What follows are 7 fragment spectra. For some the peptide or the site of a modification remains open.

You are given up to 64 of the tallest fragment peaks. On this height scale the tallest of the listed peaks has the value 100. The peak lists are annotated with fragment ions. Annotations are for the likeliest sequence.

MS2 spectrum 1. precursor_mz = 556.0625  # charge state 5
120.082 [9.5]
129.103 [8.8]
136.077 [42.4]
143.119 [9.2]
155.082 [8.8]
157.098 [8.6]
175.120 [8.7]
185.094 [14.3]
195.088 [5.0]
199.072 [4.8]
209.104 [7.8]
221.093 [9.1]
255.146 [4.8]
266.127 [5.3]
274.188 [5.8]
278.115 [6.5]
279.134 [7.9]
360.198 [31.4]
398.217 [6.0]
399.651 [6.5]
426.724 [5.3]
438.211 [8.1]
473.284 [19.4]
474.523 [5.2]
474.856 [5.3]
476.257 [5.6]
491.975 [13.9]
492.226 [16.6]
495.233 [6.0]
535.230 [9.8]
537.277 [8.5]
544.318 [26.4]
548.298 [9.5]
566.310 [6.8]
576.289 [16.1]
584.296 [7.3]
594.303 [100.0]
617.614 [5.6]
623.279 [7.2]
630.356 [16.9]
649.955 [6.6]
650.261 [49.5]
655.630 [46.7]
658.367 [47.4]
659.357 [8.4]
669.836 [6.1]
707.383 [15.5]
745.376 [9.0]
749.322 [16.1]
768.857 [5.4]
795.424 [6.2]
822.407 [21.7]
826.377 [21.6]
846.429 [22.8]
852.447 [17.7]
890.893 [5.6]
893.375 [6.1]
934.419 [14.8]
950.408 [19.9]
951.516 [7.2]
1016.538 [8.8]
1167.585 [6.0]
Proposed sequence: unknown
Observed mass: 2775.276 Da

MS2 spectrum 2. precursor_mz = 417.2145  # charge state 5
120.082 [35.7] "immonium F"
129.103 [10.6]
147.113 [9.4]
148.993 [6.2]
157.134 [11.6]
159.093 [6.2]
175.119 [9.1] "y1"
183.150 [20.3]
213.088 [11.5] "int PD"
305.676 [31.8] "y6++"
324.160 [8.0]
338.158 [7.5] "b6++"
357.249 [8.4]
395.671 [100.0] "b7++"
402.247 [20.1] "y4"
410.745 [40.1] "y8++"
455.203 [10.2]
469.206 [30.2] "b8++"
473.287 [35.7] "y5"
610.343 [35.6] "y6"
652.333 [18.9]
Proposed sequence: M(ox)HT(-h2o)LGHDFIPDPIHAGGLR (prob. 20%) or M(ox)HTLGHD(-h2o)FIPDPIHAGGLR (prob. 15%) or other (prob. 65%)
The peaks do not settle the modification site.
Observed mass: 2081.036 Da

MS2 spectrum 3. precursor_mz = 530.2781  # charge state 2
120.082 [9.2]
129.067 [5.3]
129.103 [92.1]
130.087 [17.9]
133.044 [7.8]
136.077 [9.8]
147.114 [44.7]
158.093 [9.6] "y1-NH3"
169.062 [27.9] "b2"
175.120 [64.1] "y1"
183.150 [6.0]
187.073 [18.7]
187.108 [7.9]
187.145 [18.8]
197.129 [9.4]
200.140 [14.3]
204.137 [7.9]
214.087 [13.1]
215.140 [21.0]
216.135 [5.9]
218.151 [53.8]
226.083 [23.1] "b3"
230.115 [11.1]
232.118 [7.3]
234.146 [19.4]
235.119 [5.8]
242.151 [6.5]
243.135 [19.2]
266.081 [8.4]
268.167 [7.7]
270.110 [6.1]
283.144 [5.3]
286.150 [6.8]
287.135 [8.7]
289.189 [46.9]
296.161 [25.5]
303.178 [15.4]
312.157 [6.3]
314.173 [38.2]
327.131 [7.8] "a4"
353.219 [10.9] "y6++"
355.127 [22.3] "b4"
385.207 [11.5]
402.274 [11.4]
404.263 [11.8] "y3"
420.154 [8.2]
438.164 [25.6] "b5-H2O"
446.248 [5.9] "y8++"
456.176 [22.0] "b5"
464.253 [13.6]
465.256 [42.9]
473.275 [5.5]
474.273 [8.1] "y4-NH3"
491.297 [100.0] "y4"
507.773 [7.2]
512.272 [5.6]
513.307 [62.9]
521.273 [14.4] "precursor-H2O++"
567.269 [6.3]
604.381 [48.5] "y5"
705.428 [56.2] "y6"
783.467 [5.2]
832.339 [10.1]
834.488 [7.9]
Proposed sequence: AN(-nh3)GETISTKR (prob. 75%) or other (prob. 25%)
Observed mass: 1058.542 Da

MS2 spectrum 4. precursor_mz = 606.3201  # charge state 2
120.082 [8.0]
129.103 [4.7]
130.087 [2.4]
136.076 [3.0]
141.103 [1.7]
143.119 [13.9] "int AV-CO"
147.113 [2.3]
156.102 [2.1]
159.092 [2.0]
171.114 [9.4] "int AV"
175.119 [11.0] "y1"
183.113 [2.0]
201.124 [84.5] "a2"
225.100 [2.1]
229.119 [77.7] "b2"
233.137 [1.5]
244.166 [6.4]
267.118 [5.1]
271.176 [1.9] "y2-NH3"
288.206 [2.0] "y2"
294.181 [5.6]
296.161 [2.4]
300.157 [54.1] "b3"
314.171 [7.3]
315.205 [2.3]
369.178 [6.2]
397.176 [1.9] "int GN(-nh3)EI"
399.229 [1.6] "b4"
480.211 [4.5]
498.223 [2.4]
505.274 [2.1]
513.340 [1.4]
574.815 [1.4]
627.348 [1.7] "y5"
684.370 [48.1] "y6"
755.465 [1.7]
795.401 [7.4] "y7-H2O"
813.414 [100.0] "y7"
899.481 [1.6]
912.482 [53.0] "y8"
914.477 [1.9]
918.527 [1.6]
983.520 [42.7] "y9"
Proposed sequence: DLAVEGN(-nh3)EIIR (prob. 70%) or other (prob. 30%)
Observed mass: 1210.626 Da

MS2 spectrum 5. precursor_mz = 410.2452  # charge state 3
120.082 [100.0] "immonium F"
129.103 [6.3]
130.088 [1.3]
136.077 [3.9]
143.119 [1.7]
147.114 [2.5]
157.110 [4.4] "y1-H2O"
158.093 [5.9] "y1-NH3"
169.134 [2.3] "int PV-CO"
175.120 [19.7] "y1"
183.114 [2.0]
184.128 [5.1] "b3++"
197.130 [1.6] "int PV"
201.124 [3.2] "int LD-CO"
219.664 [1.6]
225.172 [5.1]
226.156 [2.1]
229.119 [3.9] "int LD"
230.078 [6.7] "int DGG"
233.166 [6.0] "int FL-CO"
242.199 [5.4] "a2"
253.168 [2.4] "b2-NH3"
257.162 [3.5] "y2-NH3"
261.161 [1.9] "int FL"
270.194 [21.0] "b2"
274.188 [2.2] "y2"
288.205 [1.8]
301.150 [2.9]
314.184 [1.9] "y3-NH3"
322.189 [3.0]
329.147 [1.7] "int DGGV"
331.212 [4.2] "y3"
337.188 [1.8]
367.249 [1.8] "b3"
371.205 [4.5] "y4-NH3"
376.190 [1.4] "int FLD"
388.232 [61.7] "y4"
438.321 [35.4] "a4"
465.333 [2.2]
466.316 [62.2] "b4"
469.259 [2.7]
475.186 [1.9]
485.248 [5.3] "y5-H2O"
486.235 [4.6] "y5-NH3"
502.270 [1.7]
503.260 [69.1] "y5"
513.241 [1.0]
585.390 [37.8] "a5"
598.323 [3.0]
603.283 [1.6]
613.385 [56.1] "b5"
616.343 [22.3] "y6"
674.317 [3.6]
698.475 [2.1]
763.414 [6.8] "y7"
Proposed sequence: RIPVFLDGGVR (prob. 99%)
Observed mass: 1227.714 Da
Cleavage: one end was not made by the enzyme
Order not shown by the fragments: R1-I2

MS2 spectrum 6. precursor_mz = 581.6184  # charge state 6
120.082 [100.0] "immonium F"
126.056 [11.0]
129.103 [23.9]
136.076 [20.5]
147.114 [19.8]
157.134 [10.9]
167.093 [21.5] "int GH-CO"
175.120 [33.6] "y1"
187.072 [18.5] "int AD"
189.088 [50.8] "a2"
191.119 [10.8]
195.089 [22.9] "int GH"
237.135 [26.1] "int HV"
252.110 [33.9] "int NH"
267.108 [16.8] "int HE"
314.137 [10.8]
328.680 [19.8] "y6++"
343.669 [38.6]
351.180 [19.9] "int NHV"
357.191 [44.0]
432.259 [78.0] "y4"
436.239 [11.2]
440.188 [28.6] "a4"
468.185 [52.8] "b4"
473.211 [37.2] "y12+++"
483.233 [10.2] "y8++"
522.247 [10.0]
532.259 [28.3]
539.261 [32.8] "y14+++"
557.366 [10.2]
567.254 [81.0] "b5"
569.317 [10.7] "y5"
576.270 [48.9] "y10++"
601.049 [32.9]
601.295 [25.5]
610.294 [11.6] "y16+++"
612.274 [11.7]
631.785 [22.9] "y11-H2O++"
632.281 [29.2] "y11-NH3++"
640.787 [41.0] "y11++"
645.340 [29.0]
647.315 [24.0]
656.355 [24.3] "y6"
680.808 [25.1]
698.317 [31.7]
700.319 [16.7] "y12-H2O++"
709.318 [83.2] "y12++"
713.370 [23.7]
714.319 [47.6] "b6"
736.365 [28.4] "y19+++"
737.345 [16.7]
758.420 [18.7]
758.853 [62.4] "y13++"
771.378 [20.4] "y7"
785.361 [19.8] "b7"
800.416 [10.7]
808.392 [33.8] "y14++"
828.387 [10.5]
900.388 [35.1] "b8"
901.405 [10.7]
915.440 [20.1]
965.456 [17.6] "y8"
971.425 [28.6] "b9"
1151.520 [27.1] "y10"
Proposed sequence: SENHVFADAIGHHIQNVVVHEGEH(cam)DSHGSIR (prob. 70%) or other (prob. 30%)
Observed mass: 3483.667 Da

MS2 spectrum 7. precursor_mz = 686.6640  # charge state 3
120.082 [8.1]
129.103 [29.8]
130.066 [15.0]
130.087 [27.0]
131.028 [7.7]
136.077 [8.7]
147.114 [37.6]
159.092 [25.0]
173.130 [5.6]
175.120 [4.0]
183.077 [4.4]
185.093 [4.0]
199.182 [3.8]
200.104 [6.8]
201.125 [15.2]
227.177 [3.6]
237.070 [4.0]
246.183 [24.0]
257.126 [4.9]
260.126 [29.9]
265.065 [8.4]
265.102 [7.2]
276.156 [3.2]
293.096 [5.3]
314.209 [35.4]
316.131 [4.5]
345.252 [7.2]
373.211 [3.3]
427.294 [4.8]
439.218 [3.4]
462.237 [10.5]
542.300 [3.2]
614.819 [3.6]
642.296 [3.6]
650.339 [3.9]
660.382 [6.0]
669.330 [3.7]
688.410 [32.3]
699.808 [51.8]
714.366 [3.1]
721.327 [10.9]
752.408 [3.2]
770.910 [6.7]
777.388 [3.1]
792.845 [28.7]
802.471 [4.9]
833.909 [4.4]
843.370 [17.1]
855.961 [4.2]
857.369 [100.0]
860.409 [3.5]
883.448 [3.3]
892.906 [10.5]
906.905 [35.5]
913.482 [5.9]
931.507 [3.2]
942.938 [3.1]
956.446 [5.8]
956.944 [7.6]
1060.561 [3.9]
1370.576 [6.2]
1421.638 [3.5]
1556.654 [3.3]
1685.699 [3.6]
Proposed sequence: unidentified
Observed mass: 2056.970 Da

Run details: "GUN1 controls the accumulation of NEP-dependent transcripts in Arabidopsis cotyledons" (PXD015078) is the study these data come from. The specimen is from Arabidopsis thaliana. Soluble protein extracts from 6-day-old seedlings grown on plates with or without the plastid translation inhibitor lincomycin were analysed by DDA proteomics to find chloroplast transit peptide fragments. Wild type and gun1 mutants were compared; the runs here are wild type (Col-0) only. Digestion enzyme: trypsin. Instrument of acquisition: Q Exactive.